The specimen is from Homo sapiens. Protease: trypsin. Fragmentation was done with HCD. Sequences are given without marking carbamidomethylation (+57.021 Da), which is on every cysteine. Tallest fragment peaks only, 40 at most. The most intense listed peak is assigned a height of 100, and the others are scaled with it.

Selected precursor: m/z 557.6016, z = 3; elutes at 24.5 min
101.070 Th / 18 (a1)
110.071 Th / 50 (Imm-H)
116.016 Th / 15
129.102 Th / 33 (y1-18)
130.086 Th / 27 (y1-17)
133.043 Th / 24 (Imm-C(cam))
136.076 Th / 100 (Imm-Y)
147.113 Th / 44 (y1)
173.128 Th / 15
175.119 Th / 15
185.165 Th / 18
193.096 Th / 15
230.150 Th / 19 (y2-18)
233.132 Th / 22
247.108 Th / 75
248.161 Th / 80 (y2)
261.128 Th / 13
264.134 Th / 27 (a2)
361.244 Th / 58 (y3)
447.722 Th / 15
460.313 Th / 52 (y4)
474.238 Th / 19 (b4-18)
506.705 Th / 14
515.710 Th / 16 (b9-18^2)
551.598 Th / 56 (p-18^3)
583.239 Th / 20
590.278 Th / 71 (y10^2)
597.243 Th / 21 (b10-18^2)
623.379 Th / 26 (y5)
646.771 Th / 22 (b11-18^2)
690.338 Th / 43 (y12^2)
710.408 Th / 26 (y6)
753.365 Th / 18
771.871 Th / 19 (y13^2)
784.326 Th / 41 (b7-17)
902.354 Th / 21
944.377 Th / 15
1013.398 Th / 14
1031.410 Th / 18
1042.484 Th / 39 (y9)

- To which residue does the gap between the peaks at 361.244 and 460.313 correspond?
  gap=99.069; residue=valine (V); residue mass=99.068

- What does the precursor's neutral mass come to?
  M = (m/z − 1.00728) × 3 = 1669.783 Da.

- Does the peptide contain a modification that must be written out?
  No modifications to list.

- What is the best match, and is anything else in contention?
    QYTVHGDCSYVLTK | 0.99

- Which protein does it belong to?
  Mucin-5AC (MUC5AC, P98088), residues 449 to 462.

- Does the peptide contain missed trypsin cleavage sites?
  No, none.